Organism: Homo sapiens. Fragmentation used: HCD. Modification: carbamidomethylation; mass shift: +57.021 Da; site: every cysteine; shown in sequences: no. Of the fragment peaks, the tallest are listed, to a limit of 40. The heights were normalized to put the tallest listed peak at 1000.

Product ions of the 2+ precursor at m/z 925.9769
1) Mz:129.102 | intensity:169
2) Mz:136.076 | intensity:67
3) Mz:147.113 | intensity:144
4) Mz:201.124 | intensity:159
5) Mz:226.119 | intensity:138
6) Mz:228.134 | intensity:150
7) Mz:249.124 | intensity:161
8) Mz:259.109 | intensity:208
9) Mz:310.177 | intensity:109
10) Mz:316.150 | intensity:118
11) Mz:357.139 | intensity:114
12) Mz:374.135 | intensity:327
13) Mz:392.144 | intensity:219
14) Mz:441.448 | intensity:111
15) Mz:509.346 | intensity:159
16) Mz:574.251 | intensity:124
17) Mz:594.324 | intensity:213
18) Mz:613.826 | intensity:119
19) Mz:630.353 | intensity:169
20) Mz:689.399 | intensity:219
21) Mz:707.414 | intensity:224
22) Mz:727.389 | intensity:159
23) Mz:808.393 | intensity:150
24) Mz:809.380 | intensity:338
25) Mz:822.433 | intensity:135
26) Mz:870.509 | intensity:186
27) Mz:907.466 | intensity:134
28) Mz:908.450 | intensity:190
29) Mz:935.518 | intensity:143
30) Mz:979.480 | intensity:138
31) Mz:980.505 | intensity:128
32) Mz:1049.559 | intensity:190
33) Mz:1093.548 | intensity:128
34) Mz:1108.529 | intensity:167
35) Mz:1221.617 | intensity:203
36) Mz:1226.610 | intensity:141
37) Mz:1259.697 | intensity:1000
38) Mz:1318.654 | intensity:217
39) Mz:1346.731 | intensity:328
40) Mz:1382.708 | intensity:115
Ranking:
- EFDLSPLNLDIGQVYK	99%
Elemental formula: C85H131N19O27
Theoretical neutral mass: 1849.9462 Da
Mass error: -3.7 ppm
Backbone bonds with an ion: 10 of 15
Order not fixed by the main ion series: E1-D3, P6-L7, G12-V14
Fragment ions: 129.10 [y1-H2O]; 136.08 [immonium Y]; 147.11 [y1]; 201.12 [int LS]; 228.13 [int LN]; 249.12 [a2]; 259.11 [b2-H2O]; 310.18 [y2]; 316.15 [int DLS]; 374.14 [b3-H2O]; 392.14 [b3]; 574.25 [b5-H2O]; 594.32 [y5]; 630.35 [y11²⁺]; 707.41 [y6]; 822.43 [y7]; 935.52 [y8]; 1049.56 [y9]; 1259.70 [y11]; 1346.73 [y12]